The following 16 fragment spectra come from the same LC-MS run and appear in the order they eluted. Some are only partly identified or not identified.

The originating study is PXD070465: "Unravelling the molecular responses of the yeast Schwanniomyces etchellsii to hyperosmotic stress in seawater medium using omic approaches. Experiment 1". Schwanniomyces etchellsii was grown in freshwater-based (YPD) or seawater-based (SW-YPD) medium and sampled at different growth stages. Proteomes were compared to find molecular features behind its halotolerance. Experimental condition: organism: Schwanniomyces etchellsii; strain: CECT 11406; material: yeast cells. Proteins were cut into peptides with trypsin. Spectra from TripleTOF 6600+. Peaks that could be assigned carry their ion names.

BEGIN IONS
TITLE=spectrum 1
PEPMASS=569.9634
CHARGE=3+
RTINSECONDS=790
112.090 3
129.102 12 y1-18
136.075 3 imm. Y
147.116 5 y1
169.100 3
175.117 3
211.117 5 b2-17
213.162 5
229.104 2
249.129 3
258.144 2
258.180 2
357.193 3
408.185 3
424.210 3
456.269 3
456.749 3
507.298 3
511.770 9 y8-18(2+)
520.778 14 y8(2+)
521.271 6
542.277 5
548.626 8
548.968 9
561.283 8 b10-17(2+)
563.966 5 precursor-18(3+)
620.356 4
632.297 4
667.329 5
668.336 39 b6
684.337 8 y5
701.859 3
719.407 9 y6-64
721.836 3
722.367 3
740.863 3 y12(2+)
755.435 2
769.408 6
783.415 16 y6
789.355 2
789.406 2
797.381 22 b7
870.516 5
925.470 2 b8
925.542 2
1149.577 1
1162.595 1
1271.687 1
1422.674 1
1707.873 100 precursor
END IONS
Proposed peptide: ARPDLDEKVNYM[Oxidation]IK
Probability correct: 90%
Also possible: nothing close
Modified residues: oxidation on M12
Calculated monoisotopic mass: 1706.8662 Da
Mass error: +1.3 ppm
Matched intensity: 70%
Measured neutral mass: 1706.868 Da

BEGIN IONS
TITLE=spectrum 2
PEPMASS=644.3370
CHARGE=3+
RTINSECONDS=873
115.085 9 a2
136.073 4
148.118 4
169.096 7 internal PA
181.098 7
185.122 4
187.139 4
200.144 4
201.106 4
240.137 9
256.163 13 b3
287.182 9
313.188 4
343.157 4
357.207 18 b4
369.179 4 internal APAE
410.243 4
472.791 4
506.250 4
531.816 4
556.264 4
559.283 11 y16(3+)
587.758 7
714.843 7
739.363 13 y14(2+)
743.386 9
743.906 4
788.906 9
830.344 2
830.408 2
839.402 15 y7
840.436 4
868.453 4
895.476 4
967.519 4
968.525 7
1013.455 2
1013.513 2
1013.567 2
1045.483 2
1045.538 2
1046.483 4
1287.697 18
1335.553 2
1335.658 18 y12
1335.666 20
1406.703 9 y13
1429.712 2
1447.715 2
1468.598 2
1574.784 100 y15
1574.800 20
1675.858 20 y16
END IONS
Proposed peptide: AAITPAAPAEAKPMTYAEK
Probability correct: 90%
Also possible: nothing close
Modified residues: none
Calculated monoisotopic mass: 1929.9870 Da
Mass error: +1.1 ppm
Matched intensity: 51%
Measured neutral mass: 1929.989 Da

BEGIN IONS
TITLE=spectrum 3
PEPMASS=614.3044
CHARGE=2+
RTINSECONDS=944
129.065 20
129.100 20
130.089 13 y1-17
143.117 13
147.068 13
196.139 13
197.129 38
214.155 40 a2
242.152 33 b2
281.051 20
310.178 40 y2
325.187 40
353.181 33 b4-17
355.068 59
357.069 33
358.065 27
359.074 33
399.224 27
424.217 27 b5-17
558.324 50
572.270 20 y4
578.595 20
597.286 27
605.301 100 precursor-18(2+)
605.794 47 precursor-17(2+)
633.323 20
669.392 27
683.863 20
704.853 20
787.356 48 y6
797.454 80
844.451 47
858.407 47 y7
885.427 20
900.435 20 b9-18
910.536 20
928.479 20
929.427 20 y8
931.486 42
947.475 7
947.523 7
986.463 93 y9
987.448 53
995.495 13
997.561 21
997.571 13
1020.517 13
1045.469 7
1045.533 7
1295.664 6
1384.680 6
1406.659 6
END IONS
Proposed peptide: QIGAANTFDYK
Probability correct: 99%
Also possible: nothing close
Modified residues: none
Calculated monoisotopic mass: 1226.5932 Da
Mass error: +0.9 ppm
Matched intensity: 39%
Measured neutral mass: 1226.594 Da

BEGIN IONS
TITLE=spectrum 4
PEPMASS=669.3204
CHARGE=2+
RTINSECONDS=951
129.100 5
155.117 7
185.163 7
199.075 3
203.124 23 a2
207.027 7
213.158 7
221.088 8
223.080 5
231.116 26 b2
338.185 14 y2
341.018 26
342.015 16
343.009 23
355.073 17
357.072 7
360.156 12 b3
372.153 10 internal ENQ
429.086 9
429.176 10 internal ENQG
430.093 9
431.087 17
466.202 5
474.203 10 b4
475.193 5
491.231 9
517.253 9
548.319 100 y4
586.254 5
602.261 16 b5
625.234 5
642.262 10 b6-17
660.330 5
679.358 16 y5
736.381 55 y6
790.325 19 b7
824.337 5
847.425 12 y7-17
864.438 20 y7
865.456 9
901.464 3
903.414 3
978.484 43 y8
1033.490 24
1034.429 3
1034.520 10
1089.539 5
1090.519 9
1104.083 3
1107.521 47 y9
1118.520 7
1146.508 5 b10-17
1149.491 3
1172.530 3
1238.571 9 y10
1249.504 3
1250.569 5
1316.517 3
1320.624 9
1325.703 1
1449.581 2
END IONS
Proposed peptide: VMENQGMPIYR
Probability correct: 99%
Also possible: nothing close
Modified residues: none
Calculated monoisotopic mass: 1336.6268 Da
Mass error: -0.4 ppm
Matched intensity: 58%
Measured neutral mass: 1336.626 Da

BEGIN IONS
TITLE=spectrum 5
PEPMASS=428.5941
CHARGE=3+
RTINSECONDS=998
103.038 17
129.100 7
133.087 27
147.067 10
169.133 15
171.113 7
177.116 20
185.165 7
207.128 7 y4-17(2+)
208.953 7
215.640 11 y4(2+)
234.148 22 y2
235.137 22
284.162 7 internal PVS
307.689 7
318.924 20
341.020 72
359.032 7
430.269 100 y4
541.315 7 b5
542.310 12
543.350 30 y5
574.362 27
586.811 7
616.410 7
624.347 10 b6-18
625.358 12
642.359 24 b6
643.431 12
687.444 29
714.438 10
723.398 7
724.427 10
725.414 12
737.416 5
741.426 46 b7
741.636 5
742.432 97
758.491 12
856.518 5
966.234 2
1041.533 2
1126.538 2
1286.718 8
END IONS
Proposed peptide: IRVDGTVIPVSK
Probability correct: 90%
Also possible: nothing close
Modified residues: none
Calculated monoisotopic mass: 1282.7609 Da
Mass error: -0.3 ppm
Matched intensity: 33%
Measured neutral mass: 1282.760 Da

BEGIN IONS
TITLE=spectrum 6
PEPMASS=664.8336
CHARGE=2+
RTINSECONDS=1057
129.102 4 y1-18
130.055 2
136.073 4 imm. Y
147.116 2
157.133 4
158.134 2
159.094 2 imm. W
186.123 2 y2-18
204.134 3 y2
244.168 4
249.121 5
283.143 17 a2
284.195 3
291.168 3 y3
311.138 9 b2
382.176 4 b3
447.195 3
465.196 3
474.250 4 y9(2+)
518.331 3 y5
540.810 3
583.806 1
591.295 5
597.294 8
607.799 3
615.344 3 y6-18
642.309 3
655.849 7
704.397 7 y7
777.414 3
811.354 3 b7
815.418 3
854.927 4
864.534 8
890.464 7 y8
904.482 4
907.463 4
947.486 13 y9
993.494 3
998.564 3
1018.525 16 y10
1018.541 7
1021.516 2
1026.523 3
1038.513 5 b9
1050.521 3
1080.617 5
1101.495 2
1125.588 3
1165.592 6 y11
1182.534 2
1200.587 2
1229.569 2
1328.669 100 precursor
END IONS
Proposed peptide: YFAGWADKVSGK
Probability correct: 99%
Also possible: nothing close
Modified residues: none
Calculated monoisotopic mass: 1327.6561 Da
Mass error: -2.6 ppm
Matched intensity: 64%
Measured neutral mass: 1327.653 Da

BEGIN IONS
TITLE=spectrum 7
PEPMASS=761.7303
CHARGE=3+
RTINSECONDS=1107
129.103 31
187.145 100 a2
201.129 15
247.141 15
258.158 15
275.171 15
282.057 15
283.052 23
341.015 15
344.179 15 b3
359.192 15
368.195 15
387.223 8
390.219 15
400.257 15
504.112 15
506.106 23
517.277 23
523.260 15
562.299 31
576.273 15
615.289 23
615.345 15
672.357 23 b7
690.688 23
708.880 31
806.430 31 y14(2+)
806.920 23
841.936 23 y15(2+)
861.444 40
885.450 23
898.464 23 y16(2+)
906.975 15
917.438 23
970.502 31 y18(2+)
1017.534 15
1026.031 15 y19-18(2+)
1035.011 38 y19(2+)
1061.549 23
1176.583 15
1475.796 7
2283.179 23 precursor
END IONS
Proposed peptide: TLEGSLAGEHQTPNKFGEVLR
Probability correct: 90%
Also possible: nothing close
Modified residues: none
Calculated monoisotopic mass: 2282.1655 Da
Mass error: +1.6 ppm
Matched intensity: 34%
Measured neutral mass: 2282.169 Da

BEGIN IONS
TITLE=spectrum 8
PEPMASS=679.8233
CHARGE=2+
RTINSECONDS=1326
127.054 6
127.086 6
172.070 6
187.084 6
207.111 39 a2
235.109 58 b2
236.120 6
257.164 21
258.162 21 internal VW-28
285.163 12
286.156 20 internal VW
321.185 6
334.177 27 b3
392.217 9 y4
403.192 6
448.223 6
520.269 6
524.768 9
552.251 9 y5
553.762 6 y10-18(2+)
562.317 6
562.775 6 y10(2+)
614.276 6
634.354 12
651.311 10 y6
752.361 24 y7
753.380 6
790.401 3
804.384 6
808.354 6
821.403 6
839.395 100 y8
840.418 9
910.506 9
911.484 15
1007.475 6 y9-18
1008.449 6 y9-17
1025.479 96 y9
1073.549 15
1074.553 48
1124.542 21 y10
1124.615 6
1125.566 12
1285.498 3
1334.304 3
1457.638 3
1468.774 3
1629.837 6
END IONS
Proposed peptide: SFVWSTVC[Carbamidomethyl]ASSK
Probability correct: 99%
Also possible: nothing close
Modified residues: carbamidomethylation on C8
Calculated monoisotopic mass: 1357.6336 Da
Mass error: -1.2 ppm
Matched intensity: 62%
Measured neutral mass: 1357.632 Da

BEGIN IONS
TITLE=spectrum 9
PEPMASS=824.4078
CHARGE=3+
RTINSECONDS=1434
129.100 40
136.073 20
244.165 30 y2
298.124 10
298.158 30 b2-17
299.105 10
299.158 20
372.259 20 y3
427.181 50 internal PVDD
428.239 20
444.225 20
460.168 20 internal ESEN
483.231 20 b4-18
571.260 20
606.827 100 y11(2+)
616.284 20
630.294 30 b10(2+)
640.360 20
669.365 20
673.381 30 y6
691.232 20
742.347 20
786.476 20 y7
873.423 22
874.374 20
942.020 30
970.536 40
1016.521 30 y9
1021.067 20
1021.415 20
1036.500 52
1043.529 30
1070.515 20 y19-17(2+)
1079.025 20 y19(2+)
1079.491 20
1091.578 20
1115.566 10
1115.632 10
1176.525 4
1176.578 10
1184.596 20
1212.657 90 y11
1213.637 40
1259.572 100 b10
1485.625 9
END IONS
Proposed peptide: WKDAWESENLPVDDISDVKPK
Probability correct: 90%
Also possible: nothing close
Modified residues: none
Calculated monoisotopic mass: 2470.2016 Da
Mass error: -0.0 ppm
Matched intensity: 49%
Measured neutral mass: 2470.202 Da

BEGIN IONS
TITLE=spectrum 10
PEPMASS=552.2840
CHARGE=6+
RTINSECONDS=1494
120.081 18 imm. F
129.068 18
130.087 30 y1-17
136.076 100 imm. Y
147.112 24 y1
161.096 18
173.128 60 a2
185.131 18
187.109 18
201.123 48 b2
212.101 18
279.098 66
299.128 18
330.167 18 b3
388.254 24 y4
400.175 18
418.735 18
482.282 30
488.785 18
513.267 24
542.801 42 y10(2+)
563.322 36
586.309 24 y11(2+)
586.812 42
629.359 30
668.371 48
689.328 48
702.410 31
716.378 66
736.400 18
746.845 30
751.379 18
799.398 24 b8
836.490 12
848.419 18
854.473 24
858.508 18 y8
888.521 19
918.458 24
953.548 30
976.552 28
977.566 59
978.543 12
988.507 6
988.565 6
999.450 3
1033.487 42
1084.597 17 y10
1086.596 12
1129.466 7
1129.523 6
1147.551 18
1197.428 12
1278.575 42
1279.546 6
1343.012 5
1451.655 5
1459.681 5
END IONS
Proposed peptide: TVEVGAQNVFDKASGAYTGEISPEQVKDLGAK
Probability correct: 90%
Also possible: nothing close
Modified residues: none
Calculated monoisotopic mass: 3307.6572 Da
Mass error: +0.9 ppm
Matched intensity: 30%
Measured neutral mass: 3307.660 Da

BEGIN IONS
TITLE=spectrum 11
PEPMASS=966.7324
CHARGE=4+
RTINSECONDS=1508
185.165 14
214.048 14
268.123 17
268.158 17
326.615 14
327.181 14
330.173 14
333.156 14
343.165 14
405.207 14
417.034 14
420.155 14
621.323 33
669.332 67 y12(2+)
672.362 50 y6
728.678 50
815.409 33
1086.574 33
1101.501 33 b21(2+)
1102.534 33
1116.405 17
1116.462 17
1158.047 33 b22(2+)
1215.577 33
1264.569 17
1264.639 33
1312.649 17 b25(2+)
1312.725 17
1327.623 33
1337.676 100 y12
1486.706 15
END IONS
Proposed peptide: MIMHVVSEHVENAGVHSGDATLIVPPQDLDPATVER
Probability correct: 60%
Also possible: nothing close
Measured neutral mass: 3862.900 Da

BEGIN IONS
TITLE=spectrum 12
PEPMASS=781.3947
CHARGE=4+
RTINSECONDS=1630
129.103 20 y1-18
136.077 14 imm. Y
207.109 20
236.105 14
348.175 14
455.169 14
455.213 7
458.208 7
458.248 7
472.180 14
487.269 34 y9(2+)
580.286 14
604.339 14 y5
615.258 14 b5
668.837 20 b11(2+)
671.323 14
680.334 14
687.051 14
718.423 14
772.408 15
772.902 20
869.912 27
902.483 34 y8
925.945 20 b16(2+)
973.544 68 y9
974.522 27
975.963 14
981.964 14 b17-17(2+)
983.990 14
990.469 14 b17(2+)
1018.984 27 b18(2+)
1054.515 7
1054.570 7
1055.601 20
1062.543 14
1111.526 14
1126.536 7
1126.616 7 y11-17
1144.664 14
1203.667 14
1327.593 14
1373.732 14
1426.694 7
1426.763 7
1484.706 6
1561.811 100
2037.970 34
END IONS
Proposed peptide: AYGWHTIHIKEGDNDLEGIANAIEEAKK
Probability correct: 90%
Also possible: nothing close
Modified residues: none
Calculated monoisotopic mass: 3121.5469 Da
Mass error: +0.9 ppm
Matched intensity: 35%
Measured neutral mass: 3121.550 Da

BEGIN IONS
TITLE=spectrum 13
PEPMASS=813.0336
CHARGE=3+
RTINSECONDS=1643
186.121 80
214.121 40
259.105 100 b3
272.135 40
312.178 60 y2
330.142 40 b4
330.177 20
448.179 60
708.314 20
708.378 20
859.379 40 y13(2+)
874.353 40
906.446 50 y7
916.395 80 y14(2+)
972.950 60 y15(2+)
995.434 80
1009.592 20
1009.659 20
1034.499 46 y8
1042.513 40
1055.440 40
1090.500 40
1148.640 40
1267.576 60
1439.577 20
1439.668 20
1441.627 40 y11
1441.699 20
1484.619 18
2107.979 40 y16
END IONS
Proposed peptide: SGNAYLNEFDEYQFYQGVHR
Probability correct: 90%
Also possible: nothing close
Modified residues: none
Calculated monoisotopic mass: 2436.0771 Da
Mass error: +0.8 ppm
Matched intensity: 43%
Measured neutral mass: 2436.079 Da

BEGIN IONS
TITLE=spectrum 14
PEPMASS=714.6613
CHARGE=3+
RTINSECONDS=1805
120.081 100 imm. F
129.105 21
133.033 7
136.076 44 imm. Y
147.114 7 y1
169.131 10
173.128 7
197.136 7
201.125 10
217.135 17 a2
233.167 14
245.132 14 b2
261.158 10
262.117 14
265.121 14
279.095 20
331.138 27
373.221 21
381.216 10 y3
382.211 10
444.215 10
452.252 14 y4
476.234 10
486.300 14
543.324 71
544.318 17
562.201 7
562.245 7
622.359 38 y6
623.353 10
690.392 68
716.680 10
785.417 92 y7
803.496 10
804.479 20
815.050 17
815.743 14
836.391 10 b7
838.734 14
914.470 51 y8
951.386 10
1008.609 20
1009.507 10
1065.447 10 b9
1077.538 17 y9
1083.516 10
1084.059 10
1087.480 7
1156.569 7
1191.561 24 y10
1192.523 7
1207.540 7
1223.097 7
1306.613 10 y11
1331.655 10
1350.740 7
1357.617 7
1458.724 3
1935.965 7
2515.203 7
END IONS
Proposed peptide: IMC[Carbamidomethyl]VANFDNYEYAVAAYK
Probability correct: 99%
Also possible: nothing close
Modified residues: carbamidomethylation on C3
Calculated monoisotopic mass: 2140.9598 Da
Mass error: +1.1 ppm
Matched intensity: 42%
Measured neutral mass: 2140.962 Da

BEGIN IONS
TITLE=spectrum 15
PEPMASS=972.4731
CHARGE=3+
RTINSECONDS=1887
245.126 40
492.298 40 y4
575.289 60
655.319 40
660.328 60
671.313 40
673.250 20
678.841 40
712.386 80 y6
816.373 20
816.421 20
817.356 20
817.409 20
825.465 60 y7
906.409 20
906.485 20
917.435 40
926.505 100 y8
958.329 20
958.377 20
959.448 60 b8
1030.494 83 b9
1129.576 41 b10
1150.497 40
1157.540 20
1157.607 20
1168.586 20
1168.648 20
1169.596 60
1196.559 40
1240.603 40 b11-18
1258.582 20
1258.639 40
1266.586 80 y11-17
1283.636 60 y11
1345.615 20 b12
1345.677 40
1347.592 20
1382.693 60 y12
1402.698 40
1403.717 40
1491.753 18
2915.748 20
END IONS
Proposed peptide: LREC[Carbamidomethyl]TIGEAVESGMVDNQTLGYFVAR
Probability correct: 90%
Also possible: nothing close
Modified residues: carbamidomethylation on C4
Calculated monoisotopic mass: 2914.3953 Da
Mass error: +0.7 ppm
Matched intensity: 43%
Measured neutral mass: 2914.397 Da

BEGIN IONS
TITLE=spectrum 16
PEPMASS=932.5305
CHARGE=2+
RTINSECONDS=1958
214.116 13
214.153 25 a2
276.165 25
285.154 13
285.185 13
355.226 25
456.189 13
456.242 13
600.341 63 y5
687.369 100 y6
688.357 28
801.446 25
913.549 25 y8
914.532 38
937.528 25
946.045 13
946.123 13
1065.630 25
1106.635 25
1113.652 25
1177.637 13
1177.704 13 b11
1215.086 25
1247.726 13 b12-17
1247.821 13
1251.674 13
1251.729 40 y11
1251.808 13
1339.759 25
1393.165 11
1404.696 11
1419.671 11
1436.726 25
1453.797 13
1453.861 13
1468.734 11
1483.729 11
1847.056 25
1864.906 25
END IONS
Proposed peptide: QLIGNSPLQLISPENLK
Probability correct: 90%
Also possible: nothing close
Modified residues: none
Calculated monoisotopic mass: 1863.0466 Da
Mass error: -0.1 ppm
Matched intensity: 32%
Measured neutral mass: 1863.046 Da